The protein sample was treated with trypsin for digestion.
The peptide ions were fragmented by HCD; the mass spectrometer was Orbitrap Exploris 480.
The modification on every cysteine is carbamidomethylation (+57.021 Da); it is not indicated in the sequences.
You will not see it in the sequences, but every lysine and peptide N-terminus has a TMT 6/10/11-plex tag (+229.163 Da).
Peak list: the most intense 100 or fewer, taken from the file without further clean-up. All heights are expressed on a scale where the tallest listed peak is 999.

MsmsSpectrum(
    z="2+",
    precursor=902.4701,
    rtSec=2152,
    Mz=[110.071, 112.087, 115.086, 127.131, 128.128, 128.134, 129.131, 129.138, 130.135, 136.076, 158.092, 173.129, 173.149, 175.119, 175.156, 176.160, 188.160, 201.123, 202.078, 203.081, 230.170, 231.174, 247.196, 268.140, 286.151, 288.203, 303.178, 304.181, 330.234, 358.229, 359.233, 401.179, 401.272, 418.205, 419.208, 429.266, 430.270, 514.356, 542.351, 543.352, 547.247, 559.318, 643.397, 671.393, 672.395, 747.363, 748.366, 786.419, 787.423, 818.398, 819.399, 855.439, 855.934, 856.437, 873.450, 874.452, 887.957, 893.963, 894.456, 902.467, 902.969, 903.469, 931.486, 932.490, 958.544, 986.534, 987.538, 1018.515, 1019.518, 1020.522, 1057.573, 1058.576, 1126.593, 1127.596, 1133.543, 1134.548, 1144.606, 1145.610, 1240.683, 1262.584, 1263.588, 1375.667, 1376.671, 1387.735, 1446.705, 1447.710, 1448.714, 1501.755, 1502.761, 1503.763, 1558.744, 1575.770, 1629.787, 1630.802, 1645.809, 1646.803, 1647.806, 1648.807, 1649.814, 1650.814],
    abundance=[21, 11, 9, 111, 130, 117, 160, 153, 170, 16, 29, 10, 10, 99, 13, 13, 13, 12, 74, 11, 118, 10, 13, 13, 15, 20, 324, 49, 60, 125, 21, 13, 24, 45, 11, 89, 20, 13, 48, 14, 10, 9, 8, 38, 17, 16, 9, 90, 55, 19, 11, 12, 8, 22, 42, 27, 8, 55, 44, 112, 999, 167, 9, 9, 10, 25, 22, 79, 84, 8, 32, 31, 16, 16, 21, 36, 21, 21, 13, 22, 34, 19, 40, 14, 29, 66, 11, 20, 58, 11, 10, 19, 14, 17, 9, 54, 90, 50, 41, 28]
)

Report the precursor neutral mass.
With 1.00728 as the proton mass, (m/z − 1.00728) × 2 = 1802.926 Da.

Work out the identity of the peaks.
immonium R-NH3 112.087 | tag reporter 127.131 | tag reporter 128.128 | tag reporter 128.134 | tag reporter 129.131 | tag reporter 129.138 | tag reporter 130.135 | y1-NH3 158.092 | SL-CO internal 173.129 | y1 175.119 | SL internal 201.123 | whole tag 230.170 | whole tag 13C 231.174 | y3-NH3 286.151 | y3 303.178 | y3 13C 304.181 | a1 330.234 | b1 358.229 | b1 13C 359.233 | y4-NH3 401.179 | a2 401.272 | y4 418.205 | y4 13C 419.208 | b2 429.266 | b2 13C 430.270 | a3 514.356 | b3 542.351 | b3 13C 543.352 | y5 547.247 | a4 643.397 | b4 671.393 | b4 13C 672.395 | y7 747.363 | y7 13C 748.366 | b5 786.419 | b5 13C 787.423 | y8 818.398 | y8 13C 819.399 | b6-H2O 855.439 | b6 873.450 | b6 13C 874.452 | p^2+ 902.467 | y9 931.486 | y9 13C 932.490 | a7 958.544 | b7 986.534 | b7 13C 987.538 | y10 1018.515 | y10 13C 1019.518 | y10 13C2 1020.522 | b8 1057.573 | b8 13C 1058.576 | b9-H2O 1126.593 | b9-H2O 13C 1127.596 | y11 1133.543 | b9 1144.606 | b9 13C 1145.610 | y12 1262.584 | y12 13C 1263.588 | y13 1375.667 | y14 1446.705 | b12 1501.755

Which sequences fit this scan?
QALEDSLASIEN[Deamidated]GAR
How sure: 99%